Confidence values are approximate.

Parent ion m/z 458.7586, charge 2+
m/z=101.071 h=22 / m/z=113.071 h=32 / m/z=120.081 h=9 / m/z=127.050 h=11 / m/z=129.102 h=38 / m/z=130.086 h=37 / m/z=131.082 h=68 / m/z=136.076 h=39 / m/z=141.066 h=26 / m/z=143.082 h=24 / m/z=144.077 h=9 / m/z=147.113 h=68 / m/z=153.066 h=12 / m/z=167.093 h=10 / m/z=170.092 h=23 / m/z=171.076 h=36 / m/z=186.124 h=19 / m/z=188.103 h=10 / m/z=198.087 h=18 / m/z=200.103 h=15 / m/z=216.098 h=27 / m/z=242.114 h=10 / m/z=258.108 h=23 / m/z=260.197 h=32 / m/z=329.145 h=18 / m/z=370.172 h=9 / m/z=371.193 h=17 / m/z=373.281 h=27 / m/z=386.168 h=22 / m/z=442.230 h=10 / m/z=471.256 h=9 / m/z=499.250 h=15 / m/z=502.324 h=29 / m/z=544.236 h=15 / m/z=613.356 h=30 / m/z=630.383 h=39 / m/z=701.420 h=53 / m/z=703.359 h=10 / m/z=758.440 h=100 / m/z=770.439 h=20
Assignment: (+57.02)-TGAQELLK
Confidence: 85%
Other candidates: n/a
PTMs: carbamidomethylation on the N-terminus | Chemical formula: C39H69N11O14 | Cleavages seen: 7 of 7
Matched peaks: immonium Q = 101.071, y1-18 = 129.102, y1-17 = 130.086, a1 = 131.082, y1 = 147.113, a2 = 188.103, b2-18 = 198.087, internal AQ = 200.103, b2 = 216.098, internal QE = 258.108, y2 = 260.197, internal AQE = 329.145, internal QEL = 371.193, y3 = 373.281, internal GAQE = 386.168, internal AQEL = 442.230, y4 = 502.324, b5 = 544.236, y5-17 = 613.356, y5 = 630.383, y6 = 701.420, y7 = 758.440

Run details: Sample details: organism: Mus musculus infected with Toxoplasma gondii; material: serum; treatment: infection with T. gondii RH tachyzoites; time: 60 h post-infection; extract: immunoprecipitation with anti-ESA mouse serum, SDS-PAGE. The proteins had been digested by trypsin. Instrument | Q Exactive HF.